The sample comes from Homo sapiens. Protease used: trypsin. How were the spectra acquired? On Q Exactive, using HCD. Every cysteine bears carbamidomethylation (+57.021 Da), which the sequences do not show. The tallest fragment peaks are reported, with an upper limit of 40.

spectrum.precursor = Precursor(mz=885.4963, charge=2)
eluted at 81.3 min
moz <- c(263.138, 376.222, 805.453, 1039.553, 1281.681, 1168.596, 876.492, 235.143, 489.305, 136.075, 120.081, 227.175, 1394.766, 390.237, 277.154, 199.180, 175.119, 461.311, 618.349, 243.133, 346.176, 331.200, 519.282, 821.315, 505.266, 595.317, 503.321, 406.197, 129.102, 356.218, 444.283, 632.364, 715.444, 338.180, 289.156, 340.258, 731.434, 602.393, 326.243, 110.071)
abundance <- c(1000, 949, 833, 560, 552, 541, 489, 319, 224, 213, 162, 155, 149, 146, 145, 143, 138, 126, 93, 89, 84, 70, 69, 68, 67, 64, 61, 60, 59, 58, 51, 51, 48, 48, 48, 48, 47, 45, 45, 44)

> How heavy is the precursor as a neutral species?
1768.978 Da = 2 × (m/z − 1.00728).

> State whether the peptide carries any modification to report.
No, nothing to report.

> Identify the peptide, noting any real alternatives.
  VYLILEYAPLGTVYR 0.99

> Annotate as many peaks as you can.
136.075  imm Y
175.119  y1
199.180  int. LI-CO
227.175  int. LI
235.143  a2
243.133  int. LE
263.138  b2
277.154  int. YL
338.180  y2
340.258  int. LIL
356.218  int. ILE
376.222  b3
390.237  int. YLI
406.197  int. LEY
461.311  a4
489.305  b4
503.321  int. YLIL
519.282  int. ILEY
595.317  y5
602.393  b5
731.434  b6
805.453  y7
876.492  y8
1039.553  y9
1168.596  y10
1281.681  y11
1394.766  y12

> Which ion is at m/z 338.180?
The peak at m/z 338.180 belongs to y2, i.e. the last 2 residues (YR), charge 1+.

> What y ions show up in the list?
y1, y2, y5, y7, y8, y9, y10, y11 and y12.

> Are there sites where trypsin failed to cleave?
No missed cleavages.